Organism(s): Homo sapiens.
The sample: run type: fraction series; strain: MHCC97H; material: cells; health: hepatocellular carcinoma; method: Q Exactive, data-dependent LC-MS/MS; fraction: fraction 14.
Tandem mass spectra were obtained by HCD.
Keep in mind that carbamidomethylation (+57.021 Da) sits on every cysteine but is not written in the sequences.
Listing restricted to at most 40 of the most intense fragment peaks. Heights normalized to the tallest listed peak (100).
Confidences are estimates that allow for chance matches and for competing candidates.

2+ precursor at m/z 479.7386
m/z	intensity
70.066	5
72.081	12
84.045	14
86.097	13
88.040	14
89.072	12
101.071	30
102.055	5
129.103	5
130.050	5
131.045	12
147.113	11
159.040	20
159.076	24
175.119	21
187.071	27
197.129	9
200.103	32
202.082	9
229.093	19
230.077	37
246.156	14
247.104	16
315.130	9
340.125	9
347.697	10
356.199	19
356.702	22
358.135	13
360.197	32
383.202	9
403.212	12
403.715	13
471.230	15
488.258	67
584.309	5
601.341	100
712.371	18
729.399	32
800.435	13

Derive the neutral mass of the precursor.
It is 957.463 Da, since (m/z − 1.00728) × 2 gives that value.

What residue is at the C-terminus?
The residue is arginine (R).

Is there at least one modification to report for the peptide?
Yep: carbamylation on the N-terminus.

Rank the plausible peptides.
[+43.0058]-DAQLQNAR 0.99

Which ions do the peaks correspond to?
y1 175.119, y2 246.156, y3 360.197, y4 488.258, y5 601.341, y6 729.399, y7 800.435, b1 159.040, b2 230.077, b3 358.135, y5-17 584.309, y6-17 712.371, b3-18 340.125, a1 131.045, a2 202.082, prec-17^2 471.230, int AQ 200.103, imm. Q-17 84.045, imm. L/I 86.097, imm. D 88.040, imm. Q 101.071

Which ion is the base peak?
The ion at m/z 601.341 is y5, corresponding to the last 5 residues (LQNAR), charge 1+.